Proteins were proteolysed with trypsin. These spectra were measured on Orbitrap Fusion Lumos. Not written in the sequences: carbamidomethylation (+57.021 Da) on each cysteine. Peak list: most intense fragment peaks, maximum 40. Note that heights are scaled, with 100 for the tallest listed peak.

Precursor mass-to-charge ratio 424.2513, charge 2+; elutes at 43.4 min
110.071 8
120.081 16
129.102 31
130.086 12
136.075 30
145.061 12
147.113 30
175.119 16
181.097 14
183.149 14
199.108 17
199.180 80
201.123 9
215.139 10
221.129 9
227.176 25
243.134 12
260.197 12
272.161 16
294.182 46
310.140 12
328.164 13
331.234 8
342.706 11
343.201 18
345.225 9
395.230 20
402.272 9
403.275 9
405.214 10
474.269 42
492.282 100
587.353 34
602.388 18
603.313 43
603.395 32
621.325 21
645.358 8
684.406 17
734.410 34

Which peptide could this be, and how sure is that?
ILEPTFK
Chance of being right: 0.99

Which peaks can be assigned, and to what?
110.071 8 ?
120.081 16 imm. F
129.102 31 y1-18
130.086 12 y1-17
136.075 30 ?
145.061 12 ?
147.113 30 y1
175.119 16 ?
181.097 14 int. PT-18
183.149 14 ?
199.108 17 int. PT
199.180 80 a2
201.123 9 ?
215.139 10 int. LE-28
221.129 9 ?
227.176 25 b2
243.134 12 int. LE
260.197 12 ?
272.161 16 ?
294.182 46 y2
310.140 12 ?
328.164 13 ?
331.234 8 ?
342.706 11 ?
343.201 18 ?
345.225 9 ?
395.230 20 y3
402.272 9 ?
403.275 9 ?
405.214 10 ?
474.269 42 y4-18
492.282 100 y4
587.353 34 ?
602.388 18 ?
603.313 43 y5-18
603.395 32 ?
621.325 21 y5
645.358 8 ?
684.406 17 ?
734.410 34 y6

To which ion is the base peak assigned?
The signal at m/z 492.282 is annotated y4: the last 4 residues (PTFK), charge 1+.

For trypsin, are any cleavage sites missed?
Count: 0.

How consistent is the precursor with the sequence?
Computed m/z 424.2498, giving +3.5 ppm error.

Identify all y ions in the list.
y1, y2, y3, y4, y5 and y6.